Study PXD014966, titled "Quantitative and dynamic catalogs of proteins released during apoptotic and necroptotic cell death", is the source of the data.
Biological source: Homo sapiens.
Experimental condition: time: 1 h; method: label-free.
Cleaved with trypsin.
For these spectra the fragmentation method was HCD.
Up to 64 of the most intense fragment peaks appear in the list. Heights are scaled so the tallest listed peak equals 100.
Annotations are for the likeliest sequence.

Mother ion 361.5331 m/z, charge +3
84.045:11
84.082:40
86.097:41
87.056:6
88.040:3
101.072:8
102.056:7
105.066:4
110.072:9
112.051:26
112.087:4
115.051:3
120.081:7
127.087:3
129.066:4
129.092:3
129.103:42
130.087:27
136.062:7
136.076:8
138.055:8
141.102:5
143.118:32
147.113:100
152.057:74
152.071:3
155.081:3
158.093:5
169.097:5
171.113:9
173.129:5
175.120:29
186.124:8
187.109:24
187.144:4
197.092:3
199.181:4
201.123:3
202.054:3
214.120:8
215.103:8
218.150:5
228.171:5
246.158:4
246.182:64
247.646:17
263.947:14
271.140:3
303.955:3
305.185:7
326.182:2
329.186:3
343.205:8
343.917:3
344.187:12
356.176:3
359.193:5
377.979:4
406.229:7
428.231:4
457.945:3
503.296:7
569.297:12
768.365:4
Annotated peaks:
mz,ion
84.045,imm(Q-NH3)
84.082,imm(K-NH3)
86.097,imm(L/I)
88.040,imm(D)
101.072,imm(Q)
129.103,y1-H2O
130.087,y1-NH3
143.118,a2
147.113,y1
171.113,b2
201.123,y2-NH3
218.150,y2
329.186,b4
428.231,y8++
Plausible peptides:
#1 GIGTPQPDVAK (0.80)
#2 GLSHSPWAVK selected as M+1 (0.05)
#3 none of these (0.15)
More than one sequence is compatible with the scan.
Measured neutral mass: 1081.577 Da